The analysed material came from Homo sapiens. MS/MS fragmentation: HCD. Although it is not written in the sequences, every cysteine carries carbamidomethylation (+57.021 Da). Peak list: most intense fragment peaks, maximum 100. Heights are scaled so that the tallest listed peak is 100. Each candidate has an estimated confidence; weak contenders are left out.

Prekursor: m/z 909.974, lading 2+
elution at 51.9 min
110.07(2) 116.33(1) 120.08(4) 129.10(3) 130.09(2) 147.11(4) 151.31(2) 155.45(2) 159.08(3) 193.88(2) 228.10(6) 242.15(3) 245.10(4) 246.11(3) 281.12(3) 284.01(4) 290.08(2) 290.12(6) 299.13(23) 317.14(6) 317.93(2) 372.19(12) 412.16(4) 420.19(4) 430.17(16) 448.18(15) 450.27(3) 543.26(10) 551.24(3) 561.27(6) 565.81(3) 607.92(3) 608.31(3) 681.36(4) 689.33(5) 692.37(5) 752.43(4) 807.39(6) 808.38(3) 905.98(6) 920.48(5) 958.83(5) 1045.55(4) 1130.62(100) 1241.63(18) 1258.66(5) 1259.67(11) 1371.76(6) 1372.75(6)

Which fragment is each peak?
120.08 (F immonium), 129.10 (y(1)-H2O+), 130.09 (y(1)-NH3+), 147.11 (y(1)+), 159.08 (b(2)+), 228.10 (b(3)-H2O+), 242.15 (int. LQ), 246.11 (b(3)+), 290.12 (int. SAM), 299.13 (b(4)-H2O+), 317.14 (b(4)+), 420.19 (a(5)+), 430.17 (b(5)-H2O+), 448.18 (b(5)+), 450.27 (y(4)+), 543.26 (b(6)-H2O+), 561.27 (b(6)+), 565.81 (y(10)++), 689.33 (b(7)+), 692.37 (y(6)+), 807.39 (y(7)+), 920.48 (y(8)+), 1130.62 (y(10)+), 1241.63 (b(12)+), 1258.66 (y(11)+), 1371.76 (y(12)+)

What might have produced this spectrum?
SASAMLQPLLDNQVGFK, 99%

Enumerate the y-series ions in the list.
y1, y4, y6, y7, y8, y10, y11 and y12.

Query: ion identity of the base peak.
The peak at m/z 1130.62 is y(10)+: the last 10 residues (PLLDNQVGFK), charge 1+.